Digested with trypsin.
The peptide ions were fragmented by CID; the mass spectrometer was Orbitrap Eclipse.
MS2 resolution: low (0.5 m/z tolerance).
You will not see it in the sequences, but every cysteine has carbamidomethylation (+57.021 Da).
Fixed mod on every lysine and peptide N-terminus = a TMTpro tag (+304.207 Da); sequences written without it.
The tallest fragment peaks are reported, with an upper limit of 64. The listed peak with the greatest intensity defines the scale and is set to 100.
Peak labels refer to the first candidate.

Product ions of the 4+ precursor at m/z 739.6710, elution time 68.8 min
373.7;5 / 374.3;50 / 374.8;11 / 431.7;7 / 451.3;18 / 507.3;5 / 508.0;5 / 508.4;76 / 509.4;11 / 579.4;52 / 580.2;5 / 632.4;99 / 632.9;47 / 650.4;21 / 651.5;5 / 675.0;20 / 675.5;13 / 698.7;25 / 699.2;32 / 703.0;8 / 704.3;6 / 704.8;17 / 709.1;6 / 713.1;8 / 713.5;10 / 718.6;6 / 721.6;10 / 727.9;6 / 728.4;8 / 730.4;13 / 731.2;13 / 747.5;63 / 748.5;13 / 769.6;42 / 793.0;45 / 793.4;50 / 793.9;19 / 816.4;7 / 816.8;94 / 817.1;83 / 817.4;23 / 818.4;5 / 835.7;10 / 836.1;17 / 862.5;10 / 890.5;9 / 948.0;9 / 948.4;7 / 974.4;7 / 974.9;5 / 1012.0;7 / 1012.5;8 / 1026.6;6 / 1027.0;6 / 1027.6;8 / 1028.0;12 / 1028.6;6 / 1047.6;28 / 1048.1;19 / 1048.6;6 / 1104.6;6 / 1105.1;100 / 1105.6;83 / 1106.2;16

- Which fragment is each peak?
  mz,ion
374.3,y5²⁺
431.7,y6²⁺
451.3,y1
508.4,y2
509.4,y2 13C
579.4,y3
580.2,y3 13C
632.4,y4-H2O or b15³⁺
650.4,y4
651.5,y4 13C
730.4,y5-NH3
747.5,y5
748.5,y5 13C
769.6,b20³⁺
793.4,b21³⁺
816.8,b22³⁺
836.1,b23³⁺
862.5,y6
890.5,b14²⁺
948.0,b15²⁺
1012.5,b17²⁺
1026.6,b7
1047.6,b18²⁺
1105.1,b19²⁺

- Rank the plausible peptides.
  GSRPARPLPYAPLVDGAADPAAGK, 99%

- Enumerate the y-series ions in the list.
  y1, y2, y3, y4, y5 and y6.

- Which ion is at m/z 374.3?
  m/z 374.3 is y5²⁺: the last 5 residues (PAAGK), charge 2+.